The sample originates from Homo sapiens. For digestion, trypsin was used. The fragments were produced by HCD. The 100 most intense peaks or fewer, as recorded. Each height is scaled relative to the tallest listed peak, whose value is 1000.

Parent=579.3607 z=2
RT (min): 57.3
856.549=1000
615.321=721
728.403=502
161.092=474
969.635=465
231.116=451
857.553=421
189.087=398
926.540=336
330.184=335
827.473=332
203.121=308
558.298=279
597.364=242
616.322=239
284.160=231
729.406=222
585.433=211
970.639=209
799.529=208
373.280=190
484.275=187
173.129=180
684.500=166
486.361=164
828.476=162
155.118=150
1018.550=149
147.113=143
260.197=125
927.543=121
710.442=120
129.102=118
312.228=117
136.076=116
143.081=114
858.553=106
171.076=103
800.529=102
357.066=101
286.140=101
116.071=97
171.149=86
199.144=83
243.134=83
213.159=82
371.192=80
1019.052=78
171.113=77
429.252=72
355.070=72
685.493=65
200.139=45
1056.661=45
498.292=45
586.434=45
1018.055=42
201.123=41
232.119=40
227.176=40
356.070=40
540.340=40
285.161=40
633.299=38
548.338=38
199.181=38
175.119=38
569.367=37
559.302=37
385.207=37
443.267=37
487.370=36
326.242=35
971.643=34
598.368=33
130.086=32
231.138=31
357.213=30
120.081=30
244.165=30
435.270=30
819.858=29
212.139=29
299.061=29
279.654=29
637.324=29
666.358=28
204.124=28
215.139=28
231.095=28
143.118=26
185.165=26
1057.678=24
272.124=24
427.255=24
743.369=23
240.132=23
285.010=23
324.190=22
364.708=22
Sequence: TSLGN[+0.9840]VVLLLK
Posterior probability: 0.99
Other contenders: -
Elemental formula: C53H96N12O16 | Error: +0.1 ppm | Explained intensity: 42% | Cleavages seen: 10 of 10 | Protein match: Pre-mRNA-splicing factor ATP-dependent RNA helicase DHX16 (DHX16, O60231) | Residues: 758-768 | Protein's organism: Homo sapiens | Neutral mass: 1156.707 Da | Residues the ladder does not order: none
Assigned peaks: 129.102 y1-H2O | 130.086 y1-NH3 | 147.113 y1 | 161.092 a2 | 171.076 b2-H2O | 189.087 b2 | 260.197 y2 | 272.124 int GN[+0.9840]V | 284.160 b3-H2O | 285.161 b3-H2O+i | 286.140 int LGN[+0.9840] | 312.228 int VVL | 326.242 int VLL | 371.192 int GN[+0.9840]VV | 373.280 y3 | 385.207 int LGN[+0.9840]V | 427.255 int N[+0.9840]VVL | 486.361 y4 | 585.433 y5 | 586.434 y5+i | 684.500 y6 | 799.529 y7 | 800.529 y7+i | 856.549 y8 | 857.553 y8+i | 858.553 y8+2i | 969.635 y9 | 970.639 y9+i | 971.643 y9+2i | 1056.661 y10